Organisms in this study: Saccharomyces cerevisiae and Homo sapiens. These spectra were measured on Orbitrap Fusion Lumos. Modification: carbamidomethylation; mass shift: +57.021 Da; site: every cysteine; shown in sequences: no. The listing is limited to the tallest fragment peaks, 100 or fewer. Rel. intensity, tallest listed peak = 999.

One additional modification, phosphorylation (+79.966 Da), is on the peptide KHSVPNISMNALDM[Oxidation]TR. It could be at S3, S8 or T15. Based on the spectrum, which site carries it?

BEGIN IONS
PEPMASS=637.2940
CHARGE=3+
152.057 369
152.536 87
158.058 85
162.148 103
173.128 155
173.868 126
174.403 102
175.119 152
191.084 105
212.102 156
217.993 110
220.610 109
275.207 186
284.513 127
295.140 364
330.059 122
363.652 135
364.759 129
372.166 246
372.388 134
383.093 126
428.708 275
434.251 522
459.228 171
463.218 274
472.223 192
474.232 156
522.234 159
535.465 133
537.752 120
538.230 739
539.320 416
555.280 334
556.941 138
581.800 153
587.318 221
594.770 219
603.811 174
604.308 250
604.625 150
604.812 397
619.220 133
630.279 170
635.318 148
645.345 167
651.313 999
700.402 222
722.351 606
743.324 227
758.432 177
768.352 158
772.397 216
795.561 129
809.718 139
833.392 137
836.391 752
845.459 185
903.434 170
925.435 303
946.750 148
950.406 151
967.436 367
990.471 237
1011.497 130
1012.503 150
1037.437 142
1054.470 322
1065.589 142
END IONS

Checked against b6++ at 372.166, b7++ at 428.708 and y9 at 1054.470: S3 fits, no fit for S8. With the modification on S3 there is a fit to y4 at 538.230, y5 at 651.313 and y7 at 836.391; with it on T15 there is not. site: S3 | peptide: KHS[Phospho]VPNISMNALDM[Oxidation]TR.

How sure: almost certain, 99%
Fragment matches:
- y1, 175.119
- y3++, 212.102
- y4, 538.230
- y5, 651.313
- y6, 722.351
- y7, 836.391
- y8, 967.436
- y9, 1054.470
- b6, 743.324
- b6++, 372.166
- b7++, 428.708
- b8++, 472.223
- b9++, 537.752
- b10++, 594.770
- b11++, 630.279
- y4-CH4SO, 474.232
- y5-CH4SO, 587.318
- y7-CH4SO, 772.397
- y8-CH4SO, 903.434
- y8-NH3, 950.406
- y9-CH4SO, 990.471
- y9-NH3, 1037.437
- b4-H3PO4, 434.251
- b6-H3PO4, 645.345
- b6-NH3++, 363.652
- b7-H3PO4, 758.432
- b8-H3PO4, 845.459
- b8-H2O, 925.435
- b8-H2O++, 463.218